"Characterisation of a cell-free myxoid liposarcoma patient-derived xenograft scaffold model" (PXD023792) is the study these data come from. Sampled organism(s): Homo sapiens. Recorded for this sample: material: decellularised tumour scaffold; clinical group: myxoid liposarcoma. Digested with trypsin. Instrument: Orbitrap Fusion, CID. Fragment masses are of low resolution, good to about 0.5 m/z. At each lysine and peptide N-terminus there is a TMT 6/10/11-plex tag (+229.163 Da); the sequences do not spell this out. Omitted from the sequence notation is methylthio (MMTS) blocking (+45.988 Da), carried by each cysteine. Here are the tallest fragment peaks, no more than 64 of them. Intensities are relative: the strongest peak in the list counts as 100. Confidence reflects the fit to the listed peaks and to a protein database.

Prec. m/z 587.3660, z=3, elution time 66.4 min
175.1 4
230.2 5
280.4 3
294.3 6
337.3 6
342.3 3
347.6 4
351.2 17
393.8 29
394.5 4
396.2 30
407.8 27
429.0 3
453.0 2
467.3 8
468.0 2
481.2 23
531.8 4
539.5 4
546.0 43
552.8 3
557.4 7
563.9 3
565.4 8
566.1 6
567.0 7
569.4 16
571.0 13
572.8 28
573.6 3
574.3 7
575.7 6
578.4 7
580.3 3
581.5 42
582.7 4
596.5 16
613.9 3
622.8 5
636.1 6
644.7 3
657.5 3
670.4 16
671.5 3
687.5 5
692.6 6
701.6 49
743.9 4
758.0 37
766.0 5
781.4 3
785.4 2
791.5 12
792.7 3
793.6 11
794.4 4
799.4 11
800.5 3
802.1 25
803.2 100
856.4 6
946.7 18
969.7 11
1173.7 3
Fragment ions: 175.1 [y1], 569.4 [y5], 670.4 [y6], 799.4 [y7], 946.7 [y8], 294.3 [b1^2], 351.2 [b2^2], 407.8 [b3^2], 481.2 [b4^2], 546.0 [b5^2], 596.5 [b6^2], 758.0 [b9^2], 793.6 [b10^2], 701.6 [b8^2 or b2], 581.5 [precursor-H2O^3], 671.5 [y6 iso1], 800.5 [y7 iso1]
Best match: KNLFETPILAR - confident
Modifications: only the fixed ones
Elemental formula: C76[13C]8H140N18[15N]2O20
Calculated mass: 1759.0762 Da
Protein: Lactadherin (MFGE8, Q08431)
Residues: 355-365
Taxon: Homo sapiens
Neutral mass: 1759.076 Da
Residues whose order the peaks leave open: P7-L9